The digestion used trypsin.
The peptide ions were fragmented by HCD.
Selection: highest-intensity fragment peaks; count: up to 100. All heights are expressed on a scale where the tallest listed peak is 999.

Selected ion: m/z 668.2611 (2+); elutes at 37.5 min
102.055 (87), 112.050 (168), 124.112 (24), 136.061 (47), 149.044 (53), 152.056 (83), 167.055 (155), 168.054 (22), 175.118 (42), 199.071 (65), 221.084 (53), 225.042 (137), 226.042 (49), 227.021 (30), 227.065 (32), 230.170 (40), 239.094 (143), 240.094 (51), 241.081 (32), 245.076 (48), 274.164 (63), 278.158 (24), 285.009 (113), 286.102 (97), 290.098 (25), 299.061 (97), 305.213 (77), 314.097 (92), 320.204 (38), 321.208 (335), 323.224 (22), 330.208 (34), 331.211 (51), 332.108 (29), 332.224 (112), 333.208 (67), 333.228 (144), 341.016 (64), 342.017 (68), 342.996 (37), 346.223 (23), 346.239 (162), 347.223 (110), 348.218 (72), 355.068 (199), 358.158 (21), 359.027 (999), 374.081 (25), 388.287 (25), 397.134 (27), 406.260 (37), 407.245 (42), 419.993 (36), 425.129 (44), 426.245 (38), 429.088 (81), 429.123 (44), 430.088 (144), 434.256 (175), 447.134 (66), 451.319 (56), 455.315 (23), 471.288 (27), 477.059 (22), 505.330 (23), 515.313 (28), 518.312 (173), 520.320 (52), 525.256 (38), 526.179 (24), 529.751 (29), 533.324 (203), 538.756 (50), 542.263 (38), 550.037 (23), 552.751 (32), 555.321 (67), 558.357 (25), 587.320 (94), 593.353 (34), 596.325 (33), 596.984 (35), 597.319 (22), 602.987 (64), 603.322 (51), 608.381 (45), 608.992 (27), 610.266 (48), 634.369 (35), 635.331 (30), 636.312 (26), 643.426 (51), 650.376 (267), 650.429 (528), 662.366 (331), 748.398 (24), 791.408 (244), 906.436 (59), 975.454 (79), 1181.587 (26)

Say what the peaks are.
| m/z | ion |
|---|---|
| 430.09 | y3 |
| 434.26 | b1 |
| 533.32 | b2 |
| 662.37 | b3 |
| 791.41 | b4 |
| 906.44 | b5 |
| 245.08 | y2-H2O |
| 332.11 | y3-H3PO4 |
| 447.13 | y4-H3PO4 |
| 515.31 | b2-H2O |
| 975.45 | b6-H3PO4 |
| 406.26 | a1 |
| 505.33 | a2 |
| 634.37 | a3 |
| 102.06 | imm. E |
| 305.21 | intact tag |

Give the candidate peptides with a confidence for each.
[+304.2071]-EVEEDS[+79.9663]ED (secure)

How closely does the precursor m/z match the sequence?
Error -0.8 ppm vs. calculated m/z 668.2616.

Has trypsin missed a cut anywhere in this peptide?
No, none.

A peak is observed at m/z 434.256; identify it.
m/z 434.256, ion b1, the first residue (E), charge 1+.